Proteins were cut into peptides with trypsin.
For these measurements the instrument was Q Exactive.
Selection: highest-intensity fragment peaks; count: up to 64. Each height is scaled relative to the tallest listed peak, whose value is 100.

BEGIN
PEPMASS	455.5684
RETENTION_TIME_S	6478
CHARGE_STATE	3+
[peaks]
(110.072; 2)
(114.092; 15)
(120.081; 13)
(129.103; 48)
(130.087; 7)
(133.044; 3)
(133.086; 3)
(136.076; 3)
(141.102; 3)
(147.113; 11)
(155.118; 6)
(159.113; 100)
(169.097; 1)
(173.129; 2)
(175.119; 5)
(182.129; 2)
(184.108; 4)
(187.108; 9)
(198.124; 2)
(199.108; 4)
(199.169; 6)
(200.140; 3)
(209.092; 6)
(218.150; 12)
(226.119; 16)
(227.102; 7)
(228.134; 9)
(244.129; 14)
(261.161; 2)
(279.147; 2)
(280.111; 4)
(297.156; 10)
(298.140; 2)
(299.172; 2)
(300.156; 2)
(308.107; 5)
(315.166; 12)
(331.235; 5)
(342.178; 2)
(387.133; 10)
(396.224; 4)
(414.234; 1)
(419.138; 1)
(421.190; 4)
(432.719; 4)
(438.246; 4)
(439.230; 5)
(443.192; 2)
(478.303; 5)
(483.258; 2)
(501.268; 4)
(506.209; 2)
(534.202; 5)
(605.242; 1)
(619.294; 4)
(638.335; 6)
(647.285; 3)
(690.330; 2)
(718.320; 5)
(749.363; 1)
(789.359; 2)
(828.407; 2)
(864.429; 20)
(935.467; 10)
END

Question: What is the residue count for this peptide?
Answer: The peptide has 12 residues.

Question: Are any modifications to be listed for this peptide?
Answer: The answer is yes: carbamidomethylation on C8.

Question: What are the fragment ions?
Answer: 147.113 (y1), 218.150 (y2), 331.235 (y3), 478.303 (y4), 638.335 (y5), 864.429 (y7), 432.719 (y7^2+), 935.467 (y8), 187.108 (b2), 501.268 (b5), 129.103 (y1-H2O), 130.087 (y1-NH3), 200.140 (y2-H2O), 749.363 (y6-H2O), 169.097 (b2-H2O), 483.258 (b5-H2O), 159.113 (a2), 199.108 (internal-PE-CO), 209.092 (internal-PE-H2O), 227.102 (internal-PE), 244.129 (internal-DK), 261.161 (internal-FL), 280.111 (internal-C[Carbamidomethyl]F-CO), 298.140 (internal-APE), 308.107 (internal-C[Carbamidomethyl]F), 315.166 (internal-DKA), 387.133 (internal-PEC[Carbamidomethyl]), 414.234 (internal-VDKA), 421.190 (internal-C[Carbamidomethyl]FL), 534.202 (internal-PEC[Carbamidomethyl]F), 647.285 (internal-PEC[Carbamidomethyl]FL), 718.320 (internal-PEC[Carbamidomethyl]FLA), 120.081 (imm(F)), 133.044 (imm(C(cam)))

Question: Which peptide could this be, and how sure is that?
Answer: SVDKAPEC[Carbamidomethyl]FLAK - 99%